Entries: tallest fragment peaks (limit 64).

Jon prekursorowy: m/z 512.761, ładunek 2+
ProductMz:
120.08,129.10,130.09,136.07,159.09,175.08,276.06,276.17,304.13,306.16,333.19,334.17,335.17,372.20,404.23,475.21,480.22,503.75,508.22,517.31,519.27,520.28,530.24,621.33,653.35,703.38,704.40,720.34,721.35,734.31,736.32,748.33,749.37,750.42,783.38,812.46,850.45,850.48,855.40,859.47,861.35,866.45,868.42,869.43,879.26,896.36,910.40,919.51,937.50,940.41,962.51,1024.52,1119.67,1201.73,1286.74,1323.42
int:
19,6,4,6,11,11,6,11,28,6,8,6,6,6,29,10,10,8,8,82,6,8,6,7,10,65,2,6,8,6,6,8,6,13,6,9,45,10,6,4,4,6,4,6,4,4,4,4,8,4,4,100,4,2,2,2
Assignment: SSFWLQTR
Estimated confidence: very strong, 99%
Formula: C47H69N13O13
Calculated monoisotopic mass: 1023.5138 Da
Bonds covered: 6 of 7
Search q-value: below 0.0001
Observed mass: 1023.507 Da
Peak identities: 159.09 (Imm-W); 276.17 (y2); 304.13 (b3-H2O); 404.23 (y3); 480.22 (a4); 503.75 (precursor-H2O++); 508.22 (b4); 517.31 (y4); 703.38 (y5); 749.37 (b6); 850.45 (y6); 937.50 (y7); 1024.52 (precursor)

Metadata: The protein sample was treated with trypsin for digestion.